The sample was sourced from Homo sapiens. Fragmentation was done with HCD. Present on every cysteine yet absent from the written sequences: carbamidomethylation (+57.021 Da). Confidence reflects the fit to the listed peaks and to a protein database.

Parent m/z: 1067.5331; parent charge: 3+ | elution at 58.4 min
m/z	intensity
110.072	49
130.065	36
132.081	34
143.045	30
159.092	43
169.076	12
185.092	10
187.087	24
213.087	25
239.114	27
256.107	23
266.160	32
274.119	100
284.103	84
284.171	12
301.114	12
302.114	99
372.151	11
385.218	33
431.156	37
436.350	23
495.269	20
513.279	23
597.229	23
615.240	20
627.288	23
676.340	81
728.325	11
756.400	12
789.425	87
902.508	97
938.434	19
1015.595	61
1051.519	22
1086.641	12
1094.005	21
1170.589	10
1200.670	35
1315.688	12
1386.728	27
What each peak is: 284.171 [y2], 385.218 [y3], 513.279 [y4], 676.340 [y5], 789.425 [y6], 902.508 [y7], 1015.595 [y8], 1086.641 [y9], 1200.670 [y10], 1315.688 [y11], 1386.728 [y12], 302.114 [b2], 431.156 [b3], 266.160 [y2-H2O], 495.269 [y4-H2O], 284.103 [b2-H2O], 615.240 [b5-H2O], 728.325 [b6-H2O], 274.119 [a2], 239.114 [internal TH], 301.114 [internal ADN], 372.151 [internal ADNA], 110.072 [immonium H], 159.092 [immonium W]
Peptide call: DWETTIENFHVVETLADNAIIIYQTHK
Confidence in the match: 0.99
Mods: none
Molecular formula: C145H218N36O46
Calculated monoisotopic mass: 3199.5826 Da
Explained intensity: 75%
Taxon: Homo sapiens